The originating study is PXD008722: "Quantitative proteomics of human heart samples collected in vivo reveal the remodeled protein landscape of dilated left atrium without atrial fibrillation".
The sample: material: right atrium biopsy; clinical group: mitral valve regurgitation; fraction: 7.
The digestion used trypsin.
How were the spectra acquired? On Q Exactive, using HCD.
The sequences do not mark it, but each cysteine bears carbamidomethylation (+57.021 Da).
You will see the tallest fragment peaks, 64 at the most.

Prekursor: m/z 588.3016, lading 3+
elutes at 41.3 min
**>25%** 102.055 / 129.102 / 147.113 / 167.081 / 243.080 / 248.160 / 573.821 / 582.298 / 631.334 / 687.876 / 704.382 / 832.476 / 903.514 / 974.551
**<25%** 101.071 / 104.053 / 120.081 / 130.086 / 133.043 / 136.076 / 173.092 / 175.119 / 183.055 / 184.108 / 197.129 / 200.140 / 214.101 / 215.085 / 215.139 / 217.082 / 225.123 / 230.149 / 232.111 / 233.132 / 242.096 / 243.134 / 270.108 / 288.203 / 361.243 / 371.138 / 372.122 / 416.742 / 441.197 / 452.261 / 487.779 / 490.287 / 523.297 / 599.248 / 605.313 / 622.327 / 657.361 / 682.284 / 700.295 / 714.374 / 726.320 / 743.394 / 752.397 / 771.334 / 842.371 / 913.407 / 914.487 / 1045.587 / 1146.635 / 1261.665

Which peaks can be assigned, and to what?
147.11  y(1) +K
248.16  y(2) +T
361.24  y(3) +L
490.29  y(4) +E
605.31  y(5) +D
704.38  y(6) +V
832.48  y(7) +K
416.74  y(7)^2
903.51  y(8) +A
452.26  y(8)^2
974.55  y(9) +A
487.78  y(9)^2
1045.59  y(10) +A
523.30  y(10)^2
1146.64  y(11) +T
573.82  y(11)^2
1261.67  y(12) +D
631.33  y(12)^2
687.88  y(13)^2 +L
752.40  y(14)^2 +E
129.10  y(1)-H2O
130.09  y(1)-NH3
230.15  y(2)-H2O
622.33  y(12)-H2O^2
743.39  y(14)-H2O^2
242.10  b(2)-H2O
243.08  b(2)-NH3
371.14  b(3)-H2O
372.12  b(3)-NH3
599.25  b(5)-H2O
700.30  b(6)-H2O
771.33  b(7)-H2O
842.37  b(8)-H2O
913.41  b(9)-H2O
101.07  a(1)
232.11  a(2)
582.30  precursor-H2O^3
173.09  internal TA
197.13  internal LT-H2O
200.14  internal AK
215.14  internal LT
217.08  internal DT
225.12  internal EL-H2O
243.13  internal EL
102.06  imm. E
104.05  imm. M

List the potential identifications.
1. QMELDTAAAKVDELTK	high

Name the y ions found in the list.
y1, y2, y3, y4, y5, y6, y7, y8, y9, y10, y11, y12, y13 and y14.

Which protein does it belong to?
RelA-associated inhibitor (PPP1R13L, Q8WUF5), residues 29 to 44.